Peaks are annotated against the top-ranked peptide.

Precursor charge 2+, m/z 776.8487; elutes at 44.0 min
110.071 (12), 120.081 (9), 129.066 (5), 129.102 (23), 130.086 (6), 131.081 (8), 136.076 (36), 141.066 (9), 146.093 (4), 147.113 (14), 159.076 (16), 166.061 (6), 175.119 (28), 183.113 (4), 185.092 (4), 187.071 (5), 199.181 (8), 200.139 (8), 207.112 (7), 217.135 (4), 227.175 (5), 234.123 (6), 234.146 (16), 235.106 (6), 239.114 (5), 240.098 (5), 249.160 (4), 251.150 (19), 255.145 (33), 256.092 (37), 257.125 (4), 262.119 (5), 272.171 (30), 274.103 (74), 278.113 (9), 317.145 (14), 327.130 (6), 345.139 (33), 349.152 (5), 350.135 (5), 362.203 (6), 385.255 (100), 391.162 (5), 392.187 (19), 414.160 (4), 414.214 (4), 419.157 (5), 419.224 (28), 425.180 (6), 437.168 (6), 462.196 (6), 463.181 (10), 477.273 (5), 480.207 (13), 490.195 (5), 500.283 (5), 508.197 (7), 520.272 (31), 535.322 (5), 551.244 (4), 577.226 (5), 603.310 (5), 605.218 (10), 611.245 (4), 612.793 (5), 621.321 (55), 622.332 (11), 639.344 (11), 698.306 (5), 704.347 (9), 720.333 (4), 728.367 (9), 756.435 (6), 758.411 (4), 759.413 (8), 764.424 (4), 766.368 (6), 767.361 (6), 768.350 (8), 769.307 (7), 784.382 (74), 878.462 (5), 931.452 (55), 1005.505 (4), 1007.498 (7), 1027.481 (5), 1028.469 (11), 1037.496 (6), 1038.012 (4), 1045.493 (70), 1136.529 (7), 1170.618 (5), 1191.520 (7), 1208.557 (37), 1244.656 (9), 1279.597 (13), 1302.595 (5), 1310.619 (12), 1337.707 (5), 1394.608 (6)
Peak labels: y1 147.11, y2 234.15, y3 362.20, y4 419.22, y5 520.27, y6 621.32, y7 784.38, y8 931.45, y9 1045.49, y10 1208.56, y11 1279.60, b2 159.08, b3 274.10, b4 345.14, b7 769.31, y1-H2O 129.10, y1-NH3 130.09, y6-H2O 603.31, y7-H2O 766.37, y7-NH3 767.36, y9-H2O 1027.48, y9-NH3 1028.47, y10-NH3 1191.52, b2-H2O 141.07, b3-H2O 256.09, b4-H2O 327.13, b5-H2O 490.20, b6-NH3 605.22, a2 131.08, a4 317.15, int. DA 187.07, int. AY-CO 207.11, int. NF-CO 234.12, int. AY 235.11, int. NF 262.12, int. YN 278.11, int. AYN 349.15, int. DAY 350.14, int. YNF 425.18, int. SDAY 437.17, F immonium 120.08, Y immonium 136.08
Matches:
* ASDAYNFYTTGQSK: 99%
PTMs: none
Molecular formula: C68H97N17O25
Error: -0.8 ppm
Intensity explained: 59%
Source protein: Clustered mitochondria protein homolog (A0A7M7GCA3)
Protein positions: 1057-1070
Species: Nasonia vitripennis
Order not fixed by the main ion series: A1-S2

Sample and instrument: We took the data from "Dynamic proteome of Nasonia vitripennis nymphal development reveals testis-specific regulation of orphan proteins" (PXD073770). The sample was prepared from Nasonia vitripennis. Proteins were cut into peptides with trypsin. Mass spectrometer used: Q Exactive HF.